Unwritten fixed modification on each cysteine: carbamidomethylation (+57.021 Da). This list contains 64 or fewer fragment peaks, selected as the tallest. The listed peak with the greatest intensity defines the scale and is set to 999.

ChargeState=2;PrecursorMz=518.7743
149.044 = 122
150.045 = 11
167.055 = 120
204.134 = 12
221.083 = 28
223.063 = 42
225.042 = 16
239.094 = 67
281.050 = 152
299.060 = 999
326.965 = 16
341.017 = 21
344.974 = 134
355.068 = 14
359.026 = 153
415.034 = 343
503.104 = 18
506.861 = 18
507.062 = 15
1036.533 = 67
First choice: unknown
Neutral mass: 1035.534 Da

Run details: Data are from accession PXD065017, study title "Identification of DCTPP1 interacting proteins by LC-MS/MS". The sample comes from Homo sapiens. The sample: strain: HTR-8/SVneo; material: cell lysate; treatment: anti-HA immunoprecipitation; extract: anti-HA immunoprecipitate, in-gel tryptic digest. Digestion enzyme: trypsin. The instrument used was Orbitrap Eclipse. Note that fragments of known charge are reported as if singly charged.